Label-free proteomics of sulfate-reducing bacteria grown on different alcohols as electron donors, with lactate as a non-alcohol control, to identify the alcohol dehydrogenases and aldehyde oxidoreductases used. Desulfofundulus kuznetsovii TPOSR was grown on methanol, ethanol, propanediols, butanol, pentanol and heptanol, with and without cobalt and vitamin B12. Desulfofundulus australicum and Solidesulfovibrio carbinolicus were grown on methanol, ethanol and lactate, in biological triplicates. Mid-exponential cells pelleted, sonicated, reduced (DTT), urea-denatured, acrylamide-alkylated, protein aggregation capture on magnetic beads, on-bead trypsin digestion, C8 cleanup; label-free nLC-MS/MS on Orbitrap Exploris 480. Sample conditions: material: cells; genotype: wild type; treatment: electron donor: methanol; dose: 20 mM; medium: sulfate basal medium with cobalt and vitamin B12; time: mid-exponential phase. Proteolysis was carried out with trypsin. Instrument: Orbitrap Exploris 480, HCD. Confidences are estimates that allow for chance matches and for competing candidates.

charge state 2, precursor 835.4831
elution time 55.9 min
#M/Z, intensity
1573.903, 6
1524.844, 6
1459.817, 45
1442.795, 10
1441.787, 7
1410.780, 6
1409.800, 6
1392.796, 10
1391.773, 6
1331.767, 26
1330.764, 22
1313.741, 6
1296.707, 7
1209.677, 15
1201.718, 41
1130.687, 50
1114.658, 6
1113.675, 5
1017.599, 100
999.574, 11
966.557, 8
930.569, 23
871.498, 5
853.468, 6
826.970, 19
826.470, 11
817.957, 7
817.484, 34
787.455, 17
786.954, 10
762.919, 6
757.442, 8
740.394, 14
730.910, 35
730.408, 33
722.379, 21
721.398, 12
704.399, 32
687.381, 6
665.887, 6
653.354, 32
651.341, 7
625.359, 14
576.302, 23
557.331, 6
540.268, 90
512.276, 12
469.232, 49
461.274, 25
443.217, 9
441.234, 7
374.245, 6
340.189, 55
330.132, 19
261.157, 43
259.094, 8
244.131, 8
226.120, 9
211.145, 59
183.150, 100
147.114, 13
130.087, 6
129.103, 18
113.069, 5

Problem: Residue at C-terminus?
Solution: K (lysine).

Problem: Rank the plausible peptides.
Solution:
#1 PIEEAISLLKDSINK (highly likely)

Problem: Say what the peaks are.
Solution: 129.103 -> y1-H2O | 130.087 -> y1-NH3 | 147.114 -> y1 | 183.150 -> a2 | 211.145 -> b2 | 244.131 -> y2-NH3 | 259.094 -> EE internal | 261.157 -> y2 | 330.132 -> EEA internal | 340.189 -> b3 | 374.245 -> y3 | 441.234 -> a4 | 443.217 -> IEEA internal | 461.274 -> y4 | 469.232 -> b4 | 512.276 -> a5 | 540.268 -> b5 | 557.331 -> y10-NH3^2 | 576.302 -> y5 | 625.359 -> a6 | 653.354 -> b6 | 665.887 -> y12^2 | 704.399 -> y6 | 721.398 -> y13-H2O^2 | 722.379 -> b7-H2O | 730.408 -> y13^2 | 730.910 -> y13^2 13C | 740.394 -> b7 | 786.954 -> y14^2 | 787.455 -> y14^2 13C | 817.484 -> y7 | 826.470 -> precursor-H2O^2 | 826.970 -> precursor-NH3^2 | 853.468 -> b8 | 930.569 -> y8 | 966.557 -> b9 | 1017.599 -> y9 | 1130.687 -> y10 | 1201.718 -> y11 | 1209.677 -> b11 | 1296.707 -> b12 | 1313.741 -> y12-NH3 | 1330.764 -> y12 | 1331.767 -> y12 13C | 1391.773 -> b13-H2O | 1409.800 -> b13 | 1441.787 -> y13-H2O | 1442.795 -> y13-NH3 | 1459.817 -> y13

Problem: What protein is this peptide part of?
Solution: Pyruvate:ferredoxin oxidoreductase (nifJ, A0A4P6HK05, Solidesulfovibrio carbinolicus), residues 575 to 589.

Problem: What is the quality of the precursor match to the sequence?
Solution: The theoretical value, m/z 835.4722, yields a relative error of +13.1 ppm.

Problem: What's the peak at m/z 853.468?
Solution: m/z 853.468 is due to b8, that is, the first 8 residues (PIEEAISL), charge 1+.

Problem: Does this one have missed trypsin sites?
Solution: 1 skipped, after K10.